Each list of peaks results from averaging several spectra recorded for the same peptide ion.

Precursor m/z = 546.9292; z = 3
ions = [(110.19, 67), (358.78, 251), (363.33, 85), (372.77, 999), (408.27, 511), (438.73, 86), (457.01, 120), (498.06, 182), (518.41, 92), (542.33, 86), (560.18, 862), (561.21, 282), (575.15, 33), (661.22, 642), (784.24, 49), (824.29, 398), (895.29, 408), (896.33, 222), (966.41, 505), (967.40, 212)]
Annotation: {"372.77": "b6++", "408.27": "b7++", "518.41": "b9++", "542.33": "b4-H2O", "560.18": "b4", "561.21": "b4 13C", "661.22": "y6", "824.29": "y7", "895.29": "y8", "896.33": "y8 13C", "966.41": "y9", "967.40": "y9 13C"}
Proposed sequence: HREHIAAYGEGNER
Confidence: 90%
Mods: none
Formula: C68H103N25O23
Cleavages seen: 6 of 13
Source protein: Glutamine synthetase root isozyme 5 (GS1-5, P38563)
Taxon: Zea mays
Order taken from the database: H1-H4, E10-R14

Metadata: The origin of the sample is Zea mays. Fragmentation type: HCD. The fragment scans are low resolution (about ±0.5 m/z).